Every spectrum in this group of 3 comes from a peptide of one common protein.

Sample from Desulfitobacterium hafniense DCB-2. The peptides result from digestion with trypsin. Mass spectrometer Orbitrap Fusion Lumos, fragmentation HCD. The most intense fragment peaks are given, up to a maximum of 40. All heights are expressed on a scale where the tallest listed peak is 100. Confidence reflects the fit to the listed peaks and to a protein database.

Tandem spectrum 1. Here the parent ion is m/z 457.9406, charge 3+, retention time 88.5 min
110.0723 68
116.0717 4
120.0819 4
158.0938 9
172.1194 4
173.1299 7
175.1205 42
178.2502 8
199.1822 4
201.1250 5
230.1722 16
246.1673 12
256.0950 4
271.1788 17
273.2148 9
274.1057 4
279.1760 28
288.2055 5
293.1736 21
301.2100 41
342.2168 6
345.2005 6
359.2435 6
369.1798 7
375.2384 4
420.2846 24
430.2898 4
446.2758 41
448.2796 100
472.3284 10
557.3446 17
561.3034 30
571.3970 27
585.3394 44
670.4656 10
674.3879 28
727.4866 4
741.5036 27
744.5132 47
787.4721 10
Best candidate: [+229.1629]-AFHLLDASIR (99%)
Assigned peaks: imm H at 110.07, imm F at 120.08, y1-NH3 at 158.09, internal SI-CO at 173.13, y1 at 175.12, internal SI at 201.13, cleaved tag at 230.17, internal DAS-H2O at 256.10, y2-NH3 at 271.18, a1 at 273.21, internal DAS at 274.11, y2 at 288.21, b3++ at 293.17, b1 at 301.21, y3 at 375.24, a2 at 420.28, y4 at 446.28, b2 at 448.28, a3 at 557.34, y5 at 561.30, b3 at 585.34, y6 at 674.39, y7 at 787.47

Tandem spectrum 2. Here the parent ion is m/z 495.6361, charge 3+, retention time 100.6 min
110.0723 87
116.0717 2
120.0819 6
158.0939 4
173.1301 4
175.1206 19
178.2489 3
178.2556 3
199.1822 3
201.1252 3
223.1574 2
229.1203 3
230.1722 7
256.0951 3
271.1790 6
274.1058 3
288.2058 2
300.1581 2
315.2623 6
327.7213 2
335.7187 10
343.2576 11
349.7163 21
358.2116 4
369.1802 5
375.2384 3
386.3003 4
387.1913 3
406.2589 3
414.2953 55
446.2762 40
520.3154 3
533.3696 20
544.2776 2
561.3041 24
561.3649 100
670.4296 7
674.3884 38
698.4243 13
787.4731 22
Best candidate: [+229.1629]-IAFHLLDASIR (99%)
Assigned peaks: imm H at 110.07, imm F at 120.08, y1-NH3 at 158.09, internal SI-CO at 173.13, y1 at 175.12, internal SI at 201.13, internal LD at 229.12, cleaved tag at 230.17, internal DAS-H2O at 256.10, y2-NH3 at 271.18, internal DAS at 274.11, y2 at 288.21, internal LDA at 300.16, a1 at 315.26, b1 at 343.26, b4++ at 349.72, y3-NH3 at 358.21, y3 at 375.24, a2 at 386.30, internal LDAS at 387.19, b5++ at 406.26, b2 at 414.30, y4 at 446.28, b7++ at 520.32, a3 at 533.37, y5-NH3 at 544.28, y5 at 561.30, b3 at 561.36, a4 at 670.43, y6 at 674.39, b4 at 698.42, y7 at 787.47

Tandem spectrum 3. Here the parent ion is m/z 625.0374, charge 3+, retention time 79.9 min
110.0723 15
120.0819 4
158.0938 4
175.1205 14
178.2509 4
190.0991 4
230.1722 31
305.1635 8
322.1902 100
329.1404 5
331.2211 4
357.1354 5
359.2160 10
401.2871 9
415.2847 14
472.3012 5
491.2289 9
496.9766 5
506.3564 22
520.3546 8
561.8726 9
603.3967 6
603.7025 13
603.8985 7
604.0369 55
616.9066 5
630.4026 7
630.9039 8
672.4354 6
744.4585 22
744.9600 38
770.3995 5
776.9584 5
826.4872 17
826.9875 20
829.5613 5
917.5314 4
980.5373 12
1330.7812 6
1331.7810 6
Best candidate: [+229.1629]-ELK[+229.1629]PIM[+15.9949]HLDFR (90%) or [+229.1629]-ELK[+229.1629]PIMH[+15.9949]LDFR (5%)
These differ only in where the modification sits.
Assigned peaks, taking the likeliest candidate: imm H at 110.07, imm F at 120.08, y1-NH3 at 158.09, y1 at 175.12, cleaved tag at 230.17, y2-NH3 at 305.16, y2 at 322.19, a1 at 331.22, b1 at 359.22, b3++ at 415.28, b2 at 472.30, b5++ at 520.35, prec-CH4SO+++ at 603.70, y6-CH4SO at 770.40, b3 at 829.56, y8-CH4SO at 980.54

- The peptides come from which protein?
  Nicotinate-nucleotide--dimethylbenzimidazole phosphoribosyltransferase (cobT, B8G2F3).

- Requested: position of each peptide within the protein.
  ELKPIMHLDFR (322-332), IAFHLLDASIR (341-351), AFHLLDASIR (342-351).

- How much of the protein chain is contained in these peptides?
  The peptides cover 22 of the 368 residues, i.e. 6%.